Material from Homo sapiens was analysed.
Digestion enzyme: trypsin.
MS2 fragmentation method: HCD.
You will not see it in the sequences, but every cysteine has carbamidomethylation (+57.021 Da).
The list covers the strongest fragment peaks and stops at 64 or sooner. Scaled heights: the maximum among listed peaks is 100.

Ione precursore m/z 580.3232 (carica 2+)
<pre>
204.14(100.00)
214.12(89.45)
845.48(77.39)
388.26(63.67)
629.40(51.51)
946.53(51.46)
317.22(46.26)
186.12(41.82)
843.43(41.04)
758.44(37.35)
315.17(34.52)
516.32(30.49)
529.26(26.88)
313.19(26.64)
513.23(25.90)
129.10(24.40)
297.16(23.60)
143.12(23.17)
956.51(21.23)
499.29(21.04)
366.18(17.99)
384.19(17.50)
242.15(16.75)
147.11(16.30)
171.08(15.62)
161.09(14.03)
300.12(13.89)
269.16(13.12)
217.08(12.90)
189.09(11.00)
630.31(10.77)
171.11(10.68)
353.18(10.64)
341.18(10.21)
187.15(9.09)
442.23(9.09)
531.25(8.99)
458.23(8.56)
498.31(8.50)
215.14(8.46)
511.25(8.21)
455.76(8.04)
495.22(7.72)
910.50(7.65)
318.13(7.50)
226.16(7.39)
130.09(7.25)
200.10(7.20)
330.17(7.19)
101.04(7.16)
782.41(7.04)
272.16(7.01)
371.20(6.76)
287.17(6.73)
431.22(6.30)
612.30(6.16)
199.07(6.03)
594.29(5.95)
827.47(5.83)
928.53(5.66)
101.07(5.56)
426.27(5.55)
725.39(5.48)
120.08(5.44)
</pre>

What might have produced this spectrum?
- (+43.01)-GLTSELQALGK, secure

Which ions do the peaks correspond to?
m/z 101.04: b1
m/z 101.07: immonium Q
m/z 129.10: y1-H2O
m/z 130.09: y1-NH3
m/z 143.12: int LG-CO
m/z 147.11: y1
m/z 161.09: int TS-CO
m/z 171.08: int TS-H2O
m/z 171.11: int LG
m/z 186.12: a2
m/z 187.15: int LT-CO
m/z 189.09: int TS
m/z 199.07: int SE-H2O
m/z 200.10: int QA
m/z 204.14: y2
m/z 214.12: b2
m/z 215.14: int LT
m/z 217.08: int SE
m/z 242.15: int LQ
m/z 287.17: a3
m/z 297.16: b3-H2O
m/z 300.12: int TSE-H2O
m/z 313.19: int LQA
m/z 315.17: b3
m/z 317.22: y3
m/z 318.13: int TSE
m/z 330.17: int SEL
m/z 353.18: int ELQ-H2O
m/z 371.20: int ELQ
m/z 384.19: b4-H2O
m/z 388.26: y4
m/z 426.27: int LQAL
m/z 431.22: int LTSE
m/z 442.23: int ELQA
m/z 458.23: int SELQ
m/z 499.29: y5-NH3
m/z 513.23: b5-H2O
m/z 516.32: y5
m/z 531.25: b5
m/z 629.40: y6
m/z 758.44: y7
m/z 827.47: y8-H2O
m/z 843.43: b8
m/z 845.48: y8
m/z 946.53: y9
m/z 956.51: b9

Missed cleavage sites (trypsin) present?
No site was missed.